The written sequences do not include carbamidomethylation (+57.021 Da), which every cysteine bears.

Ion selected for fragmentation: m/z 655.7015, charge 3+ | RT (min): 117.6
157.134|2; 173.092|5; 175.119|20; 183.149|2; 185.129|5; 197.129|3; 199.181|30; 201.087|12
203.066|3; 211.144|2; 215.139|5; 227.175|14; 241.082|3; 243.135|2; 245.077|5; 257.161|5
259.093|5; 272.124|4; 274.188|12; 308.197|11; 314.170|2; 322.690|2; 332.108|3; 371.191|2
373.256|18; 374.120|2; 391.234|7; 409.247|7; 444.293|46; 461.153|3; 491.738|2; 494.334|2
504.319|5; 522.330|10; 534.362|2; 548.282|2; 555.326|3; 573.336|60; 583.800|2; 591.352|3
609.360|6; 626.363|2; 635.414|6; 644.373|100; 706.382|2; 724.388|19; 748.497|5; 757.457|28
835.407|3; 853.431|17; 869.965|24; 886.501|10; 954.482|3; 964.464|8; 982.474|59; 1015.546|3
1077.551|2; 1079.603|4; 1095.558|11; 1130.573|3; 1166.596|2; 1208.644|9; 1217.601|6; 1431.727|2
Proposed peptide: LLPPLTISDEEIAEAVVR
Confidence: 0.99
Modified residues: none
Molecular formula: C88H149N21O29
Precursor error: -0.2 ppm
Intensity explained: 78%
Backbone bonds with an ion: 14 of 17
Protein match: Acetylornithine aminotransferase (argD, A1B3N9)
Species: Paracoccus denitrificans
Precursor neutral mass: 1964.083 Da
Order not shown by the fragments: P3-L5
Fragment matches:
  157.134 internal IA-CO
  173.092 internal AE-CO
  175.119 y1
  183.149 internal LP-CO
  185.129 internal IA
  197.129 internal LT-H2O
  199.181 a2
  201.087 internal AE
  203.066 internal SD
  211.144 internal LP
  215.139 internal LT
  227.175 b2
  241.082 internal EE-H2O
  243.135 internal EI
  245.077 internal DE
  257.161 y2-NH3
  259.093 internal EE
  272.124 internal AEA
  274.188 y2
  308.197 internal LPP
  314.170 internal EIA
  322.690 y6^2
  332.108 internal SDE
  371.191 internal AEAV
  373.256 y3
  374.120 internal DEE
  409.247 internal PPLT
  444.293 y4
  461.153 internal SDEE
  522.330 internal PPLTI
  534.362 b5
  555.326 y5-H2O
  573.336 y5
  609.360 internal PPLTIS
  626.363 y6-H2O
  635.414 b6
  644.373 y6
  748.497 b7
  757.457 y7
  869.965 y16^2
  886.501 y8
  1015.546 y9
  1079.603 b10
  1130.573 y10
  1208.644 b11
  1217.601 y11
  1431.727 y13

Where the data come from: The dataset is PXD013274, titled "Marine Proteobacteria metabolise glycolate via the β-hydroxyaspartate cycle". Sample origin: Paracoccus denitrificans PD1222. Conditions of this sample: strain: PD1222; material: cells; time: mid-exponential phase; extract: SDS lysate, tryptic peptides (SP3). Digested with trypsin. Instrument of acquisition: Q Exactive.